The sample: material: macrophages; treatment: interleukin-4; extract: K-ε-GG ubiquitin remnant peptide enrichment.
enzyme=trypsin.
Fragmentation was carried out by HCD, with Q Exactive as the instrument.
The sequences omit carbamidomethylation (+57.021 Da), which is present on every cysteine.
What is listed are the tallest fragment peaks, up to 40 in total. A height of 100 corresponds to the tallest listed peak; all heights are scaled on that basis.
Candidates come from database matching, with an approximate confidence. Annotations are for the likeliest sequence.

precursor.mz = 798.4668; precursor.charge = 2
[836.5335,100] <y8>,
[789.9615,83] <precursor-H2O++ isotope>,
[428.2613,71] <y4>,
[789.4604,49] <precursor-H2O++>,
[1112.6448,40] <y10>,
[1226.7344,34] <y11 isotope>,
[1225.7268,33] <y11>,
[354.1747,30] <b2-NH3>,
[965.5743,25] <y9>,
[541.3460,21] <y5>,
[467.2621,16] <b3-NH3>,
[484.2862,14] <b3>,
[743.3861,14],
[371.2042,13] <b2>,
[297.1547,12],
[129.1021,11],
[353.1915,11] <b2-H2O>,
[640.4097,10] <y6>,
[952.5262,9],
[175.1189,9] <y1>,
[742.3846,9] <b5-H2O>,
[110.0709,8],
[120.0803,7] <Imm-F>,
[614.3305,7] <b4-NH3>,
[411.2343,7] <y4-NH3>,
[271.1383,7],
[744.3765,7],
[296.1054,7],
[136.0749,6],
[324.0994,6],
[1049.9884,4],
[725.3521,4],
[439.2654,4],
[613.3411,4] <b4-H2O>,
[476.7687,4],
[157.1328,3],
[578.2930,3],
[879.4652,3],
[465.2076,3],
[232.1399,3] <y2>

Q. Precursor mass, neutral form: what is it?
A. Neutral mass = 2 × (m/z − 1.00728) = 1594.919 Da.

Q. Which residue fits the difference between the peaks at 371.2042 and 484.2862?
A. The distance between the peaks is 113.0820, which fits the residue mass of leucine or isoleucine (L/I), 113.0841.

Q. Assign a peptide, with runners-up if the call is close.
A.
1. QK(+114.04)LFEPVVIPVGR: very high, 99%

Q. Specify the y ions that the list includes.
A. y1, y2, y4, y5, y6, y8, y9, y10 and y11.